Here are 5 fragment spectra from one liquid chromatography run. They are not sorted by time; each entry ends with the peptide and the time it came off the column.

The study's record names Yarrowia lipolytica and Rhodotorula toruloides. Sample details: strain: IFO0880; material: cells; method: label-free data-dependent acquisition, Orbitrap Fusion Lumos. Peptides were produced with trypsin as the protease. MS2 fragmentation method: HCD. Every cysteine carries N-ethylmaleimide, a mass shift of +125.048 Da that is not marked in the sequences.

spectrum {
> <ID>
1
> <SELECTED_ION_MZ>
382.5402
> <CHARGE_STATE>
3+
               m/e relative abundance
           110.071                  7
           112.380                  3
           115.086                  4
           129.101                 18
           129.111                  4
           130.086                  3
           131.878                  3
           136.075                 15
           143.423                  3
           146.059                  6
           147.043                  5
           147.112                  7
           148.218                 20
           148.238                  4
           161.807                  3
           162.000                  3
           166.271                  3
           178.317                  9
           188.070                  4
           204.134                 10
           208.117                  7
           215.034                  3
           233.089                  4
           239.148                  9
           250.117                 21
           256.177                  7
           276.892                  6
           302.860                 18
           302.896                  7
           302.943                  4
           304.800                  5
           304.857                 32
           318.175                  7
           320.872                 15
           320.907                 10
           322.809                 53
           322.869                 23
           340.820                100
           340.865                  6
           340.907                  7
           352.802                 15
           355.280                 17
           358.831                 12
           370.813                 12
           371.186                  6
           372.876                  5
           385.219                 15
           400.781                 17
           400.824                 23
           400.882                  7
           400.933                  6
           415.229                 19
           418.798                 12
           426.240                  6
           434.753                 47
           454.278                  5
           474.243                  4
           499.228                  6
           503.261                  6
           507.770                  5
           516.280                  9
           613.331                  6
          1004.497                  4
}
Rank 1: NYVRPTPNGK
Reliability: 99%
Assigned peaks: {"129.101": "y1-H2O+", "130.086": "y1-NH3+", "136.075": "imm(Y)", "147.112": "y1+", "204.134": "y2+", "208.117": "y4++", "250.117": "a2+", "318.175": "y3+", "385.219": "y7++", "415.229": "y4+", "426.240": "y8-NH3++", "434.753": "y8++", "454.278": "VRPT internal", "507.770": "y9-NH3++", "516.280": "y5+", "613.331": "y6+"}
RT (min): 15.6

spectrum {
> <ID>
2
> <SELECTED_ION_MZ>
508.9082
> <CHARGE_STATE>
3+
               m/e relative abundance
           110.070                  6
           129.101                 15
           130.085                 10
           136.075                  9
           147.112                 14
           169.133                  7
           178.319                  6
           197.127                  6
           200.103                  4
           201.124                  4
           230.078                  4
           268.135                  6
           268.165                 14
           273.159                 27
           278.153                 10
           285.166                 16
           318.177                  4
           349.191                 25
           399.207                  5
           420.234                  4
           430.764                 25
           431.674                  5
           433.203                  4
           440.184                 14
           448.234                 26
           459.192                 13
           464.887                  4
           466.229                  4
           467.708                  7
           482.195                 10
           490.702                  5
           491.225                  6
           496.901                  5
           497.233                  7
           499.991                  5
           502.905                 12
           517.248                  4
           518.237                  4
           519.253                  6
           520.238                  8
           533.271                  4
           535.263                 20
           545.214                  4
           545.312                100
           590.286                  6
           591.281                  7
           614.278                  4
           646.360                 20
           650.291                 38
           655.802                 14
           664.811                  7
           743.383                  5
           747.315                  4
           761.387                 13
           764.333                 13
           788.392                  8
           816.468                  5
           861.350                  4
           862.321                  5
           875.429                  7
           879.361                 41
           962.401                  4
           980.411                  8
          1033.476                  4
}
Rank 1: RQYSN(+0.98)NDTPVAMK
Reliability: 98%
Assigned peaks: {"129.101": "y1-H2O+", "130.085": "y1-NH3+", "136.075": "imm(Y)", "147.112": "y1+", "169.133": "PV-CO internal", "197.127": "PV internal", "230.078": "N(+0.98)N internal", "268.135": "b4++", "268.165": "PVA internal", "273.159": "y5++", "278.153": "y2+", "285.166": "b2+", "349.191": "y3+", "399.207": "PVAM internal", "420.234": "a3+", "431.674": "b7-NH3++", "440.184": "b7++", "448.234": "b3+", "482.195": "b8-NH3++", "490.702": "b8++", "502.905": "p-H2O+++", "517.248": "b4-H2O+", "518.237": "b4-NH3+", "535.263": "b4+", "545.312": "y5+", "646.360": "y6+", "650.291": "b5+", "743.383": "y7-H2O+", "761.387": "y7+", "764.333": "b6+", "861.350": "b7-H2O+", "875.429": "y8+", "879.361": "b7+", "962.401": "b8-H2O+", "980.411": "b8+"}
RT (min): 26.8

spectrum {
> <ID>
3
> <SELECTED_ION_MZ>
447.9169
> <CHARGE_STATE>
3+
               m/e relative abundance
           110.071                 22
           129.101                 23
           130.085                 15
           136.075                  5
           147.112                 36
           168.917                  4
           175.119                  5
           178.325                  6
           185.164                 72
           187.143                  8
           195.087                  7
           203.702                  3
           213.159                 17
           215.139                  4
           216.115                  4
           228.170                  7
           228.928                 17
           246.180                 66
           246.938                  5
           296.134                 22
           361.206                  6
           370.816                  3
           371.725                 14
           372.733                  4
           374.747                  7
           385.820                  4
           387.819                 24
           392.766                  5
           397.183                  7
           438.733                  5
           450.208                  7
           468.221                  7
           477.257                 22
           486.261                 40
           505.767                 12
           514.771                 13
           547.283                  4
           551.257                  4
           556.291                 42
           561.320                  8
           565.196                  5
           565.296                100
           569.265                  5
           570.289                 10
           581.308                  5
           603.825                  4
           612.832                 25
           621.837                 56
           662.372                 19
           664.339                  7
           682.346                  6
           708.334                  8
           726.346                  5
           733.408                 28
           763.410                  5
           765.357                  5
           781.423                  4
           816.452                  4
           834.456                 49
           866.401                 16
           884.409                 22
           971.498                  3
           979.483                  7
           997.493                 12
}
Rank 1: VLTGHTATISDVK
Reliability: 99%
Assigned peaks: {"110.071": "imm(H)", "129.101": "y1-H2O+", "130.085": "y1-NH3+", "147.112": "y1+", "185.164": "a2+", "187.143": "LT-CO internal", "195.087": "GH internal", "213.159": "b2+", "215.139": "LT internal", "228.170": "y2-H2O+", "246.180": "y2+", "296.134": "TGH internal", "361.206": "y3+", "397.183": "TGHT internal", "477.257": "y9-H2O++", "486.261": "y9++", "505.767": "y10-H2O++", "514.771": "y10++", "556.291": "y11-H2O++", "561.320": "y5+", "565.296": "y11++", "612.832": "y12-H2O++", "621.837": "y12++", "662.372": "y6+", "733.408": "y7+", "763.410": "b8-H2O+", "781.423": "b8+", "816.452": "y8-H2O+", "834.456": "y8+"}
RT (min): 31.5

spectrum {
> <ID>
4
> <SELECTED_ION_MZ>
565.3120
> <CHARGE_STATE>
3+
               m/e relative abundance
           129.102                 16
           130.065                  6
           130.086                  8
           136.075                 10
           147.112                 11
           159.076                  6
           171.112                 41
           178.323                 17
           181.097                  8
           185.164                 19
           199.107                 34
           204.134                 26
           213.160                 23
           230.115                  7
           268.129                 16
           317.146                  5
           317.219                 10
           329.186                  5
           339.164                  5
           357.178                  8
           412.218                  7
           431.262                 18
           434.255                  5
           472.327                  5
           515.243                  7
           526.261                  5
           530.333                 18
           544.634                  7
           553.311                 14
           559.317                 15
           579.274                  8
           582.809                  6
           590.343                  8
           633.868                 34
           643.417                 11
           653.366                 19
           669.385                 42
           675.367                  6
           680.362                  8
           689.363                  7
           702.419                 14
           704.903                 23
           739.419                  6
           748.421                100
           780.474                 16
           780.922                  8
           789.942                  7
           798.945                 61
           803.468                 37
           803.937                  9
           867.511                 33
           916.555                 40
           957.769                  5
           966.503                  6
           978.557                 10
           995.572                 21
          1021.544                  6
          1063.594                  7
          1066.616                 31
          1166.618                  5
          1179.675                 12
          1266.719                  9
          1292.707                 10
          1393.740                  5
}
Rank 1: PTSAASLAQSHIVNIGK
Reliability: 99%
Assigned peaks: {"129.102": "y1-H2O+", "130.086": "y1-NH3+", "147.112": "y1+", "159.076": "SA internal", "171.112": "a2+", "181.097": "b2-H2O+", "185.164": "IV-CO internal", "199.107": "b2+", "204.134": "y2+", "213.160": "IV internal", "230.115": "SAA internal", "268.129": "b3-H2O+", "317.146": "SAAS internal", "317.219": "y3+", "339.164": "b4-H2O+", "357.178": "b4+", "431.262": "y4+", "434.255": "y8++", "515.243": "b6+", "526.261": "b11++", "530.333": "y5+", "559.317": "p-H2O+++", "582.809": "b12++", "590.343": "y11++", "633.868": "y12++", "643.417": "y6+", "669.385": "y13++", "680.362": "b14-H2O++", "689.363": "b14++", "704.903": "y14++", "739.419": "y15-H2O++", "748.421": "y15++", "780.474": "y7+", "789.942": "y16-H2O++", "798.945": "y16++", "867.511": "y8+", "995.572": "y9+", "1066.616": "y10+", "1179.675": "y11+", "1266.719": "y12+"}
RT (min): 70.6

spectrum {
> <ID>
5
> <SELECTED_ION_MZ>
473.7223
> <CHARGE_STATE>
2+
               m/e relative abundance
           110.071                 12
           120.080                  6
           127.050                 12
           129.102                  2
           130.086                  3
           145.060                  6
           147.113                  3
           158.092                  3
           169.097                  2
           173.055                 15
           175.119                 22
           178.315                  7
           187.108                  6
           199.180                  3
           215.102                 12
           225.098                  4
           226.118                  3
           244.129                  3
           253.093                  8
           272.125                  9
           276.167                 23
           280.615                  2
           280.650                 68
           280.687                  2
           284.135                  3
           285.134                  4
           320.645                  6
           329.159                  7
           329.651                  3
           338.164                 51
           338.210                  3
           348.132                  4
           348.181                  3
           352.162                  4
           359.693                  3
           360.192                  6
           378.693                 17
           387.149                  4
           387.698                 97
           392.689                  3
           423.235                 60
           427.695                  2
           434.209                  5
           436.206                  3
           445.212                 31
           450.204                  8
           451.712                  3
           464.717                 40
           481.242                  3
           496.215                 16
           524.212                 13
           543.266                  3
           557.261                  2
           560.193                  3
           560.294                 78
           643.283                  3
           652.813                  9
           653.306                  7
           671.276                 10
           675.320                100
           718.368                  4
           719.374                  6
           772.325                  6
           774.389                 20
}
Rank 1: GDVDHFTR
Reliability: 99%
Assigned peaks: {"110.071": "imm(H)", "120.080": "imm(F)", "145.060": "a2+", "158.092": "y1-NH3+", "173.055": "b2+", "175.119": "y1+", "187.108": "DV-CO internal", "215.102": "DV internal", "225.098": "DH-CO internal", "244.129": "a3+", "253.093": "DH internal", "272.125": "b3+", "276.167": "y2+", "280.650": "y4++", "285.134": "HF internal", "329.159": "y5-H2O++", "329.651": "y5-NH3++", "338.164": "y5++", "352.162": "VDH internal", "378.693": "y6-H2O++", "387.149": "b4+", "387.698": "y6++", "423.235": "y3+", "436.206": "y7-H2O++", "445.212": "y7++", "464.717": "p-H2O++", "496.215": "a5+", "524.212": "b5+", "543.266": "y4-NH3+", "560.294": "y4+", "643.283": "a6+", "671.276": "b6+", "675.320": "y5+", "772.325": "b7+", "774.389": "y6+"}
RT (min): 22.3